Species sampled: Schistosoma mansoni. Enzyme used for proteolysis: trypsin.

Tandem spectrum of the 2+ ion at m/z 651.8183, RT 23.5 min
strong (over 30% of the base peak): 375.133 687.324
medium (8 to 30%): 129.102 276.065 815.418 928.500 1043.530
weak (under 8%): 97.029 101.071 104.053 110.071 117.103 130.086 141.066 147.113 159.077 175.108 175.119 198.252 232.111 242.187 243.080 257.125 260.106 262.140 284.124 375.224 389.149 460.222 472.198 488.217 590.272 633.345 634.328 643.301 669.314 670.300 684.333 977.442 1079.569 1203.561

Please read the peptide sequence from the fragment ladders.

The 2+ precursor at m/z 651.8183 corresponds to a neutral mass of 1301.622 Da.

y ladder (C-terminus first), start = water + proton (19.018):
y1 175.119: +156.101 = R
y ion 590.272: +415.153 = an open gap
y ion 687.324: +97.052 = P
y ion 815.418: +128.094 = K
y ion 928.500: +113.082 = L/I
y ion 1043.530: +115.030 = D
y ion 1203.561: +160.031 = C(+57.02)
From: last y ion; to: whole peptide (MH+); difference: 99.07 = V

Stepping through the b ions from the N-terminus, beginning from a proton (1.007):
b2 260.106: +259.099 = tentatively C(+57.02) + V, or M + Q, order unknown
b3 375.133: +115.027 = D
b4 488.217: +113.084 = L/I

Result: VC[Carbamidomethyl]DLKP[415.153 Da]R, incomplete where a mass is shown. L stands for leucine or isoleucine, which have the same mass.

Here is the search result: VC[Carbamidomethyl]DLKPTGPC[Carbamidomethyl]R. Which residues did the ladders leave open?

415.153 = TGPC[Carbamidomethyl] (calculated 415.153)
Whole peptide: calculated 1301.622 Da, measured 1301.622.

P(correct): 99%
Interpreted peaks: 175.119 = y1 | 590.272 = y5 | 687.324 = y6 | 815.418 = y7 | 928.500 = y8 | 1043.530 = y9 | 1203.561 = y10 | 260.106 = b2 | 375.133 = b3 | 488.217 = b4 | 472.198 = y4-NH3 | 669.314 = y6-H2O | 670.300 = y6-NH3 | 232.111 = a2 | 460.222 = a4 | 643.301 = p-NH3++ | 141.066 = int TG-H2O | 159.077 = int TG | 242.187 = int LK | 276.065 = int C[Carbamidomethyl]D | 389.149 = int C[Carbamidomethyl]DL